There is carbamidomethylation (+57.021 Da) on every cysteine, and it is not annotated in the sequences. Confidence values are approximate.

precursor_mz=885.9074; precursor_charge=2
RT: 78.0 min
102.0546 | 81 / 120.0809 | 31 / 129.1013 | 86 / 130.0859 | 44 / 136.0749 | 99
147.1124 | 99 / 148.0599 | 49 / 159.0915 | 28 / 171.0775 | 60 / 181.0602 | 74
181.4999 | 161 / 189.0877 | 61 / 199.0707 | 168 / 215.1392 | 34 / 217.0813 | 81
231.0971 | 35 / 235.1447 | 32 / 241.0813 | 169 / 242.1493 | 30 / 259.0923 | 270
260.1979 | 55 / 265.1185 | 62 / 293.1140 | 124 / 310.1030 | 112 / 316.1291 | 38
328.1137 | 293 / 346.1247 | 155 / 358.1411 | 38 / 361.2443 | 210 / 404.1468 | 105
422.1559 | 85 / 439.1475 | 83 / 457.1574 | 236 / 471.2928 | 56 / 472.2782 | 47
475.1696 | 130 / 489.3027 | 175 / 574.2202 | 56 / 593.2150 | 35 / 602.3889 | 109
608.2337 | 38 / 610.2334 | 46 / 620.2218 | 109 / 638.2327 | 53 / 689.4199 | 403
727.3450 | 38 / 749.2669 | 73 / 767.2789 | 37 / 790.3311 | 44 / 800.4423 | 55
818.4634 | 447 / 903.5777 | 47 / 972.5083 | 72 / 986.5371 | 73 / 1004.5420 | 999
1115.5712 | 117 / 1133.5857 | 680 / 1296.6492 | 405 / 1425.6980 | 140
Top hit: ESEEYEWESLQTLK
Confidence: 99%
Modified residues: none; Molecular formula: C78H115N17O30; Calculated mass: 1769.7996 Da; Bond coverage: 12 of 13; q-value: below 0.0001; Species: Pisum sativum; Neutral mass: 1769.800 Da; Stretches of unproven order: E1-S2
Ion assignments: y8 1004.5420; y9 1133.5857; y7 818.4634; y10 1296.6492; y6 689.4199; b3-H2O 328.1137; int EE 259.0923; b4-H2O 457.1574; y3 361.2443; y4 489.3027; int EE-H2O 241.0813; b2-H2O 199.0707; b3 346.1247; y11 1425.6980; b4 475.1696; int EY 293.1140; y9-H2O 1115.5712; y5 602.3889; b5-H2O 620.2218; int EEY-H2O 404.1468; immonium Y 136.0749; y1 147.1124; y1-H2O 129.1013; int EEY 422.1559; a1 102.0546; b2 217.0813; b6-H2O 749.2669; y8-H2O 986.5371; int EY-CO 265.1185; a2 189.0877; y4-H2O 471.2928; y7-H2O 800.4423; y2 260.1979; b5 638.2327; y4-NH3 472.2782; a5 610.2334; y1-NH3 130.0859; int EW 316.1291; int EYEW 608.2337; b6 767.2789; int EE-CO 231.0971; int TL 215.1392; int LQ 242.1493; immonium W 159.0915

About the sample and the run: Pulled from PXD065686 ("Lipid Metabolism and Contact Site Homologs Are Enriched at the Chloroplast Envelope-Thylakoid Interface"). Sampled organism(s): Lathyrus oleraceus. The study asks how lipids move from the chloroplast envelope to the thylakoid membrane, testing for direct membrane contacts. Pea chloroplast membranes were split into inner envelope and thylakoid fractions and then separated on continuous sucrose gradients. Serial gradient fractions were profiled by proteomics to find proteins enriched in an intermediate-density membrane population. The digesting enzyme was trypsin. Note that the instrument was Orbitrap Eclipse.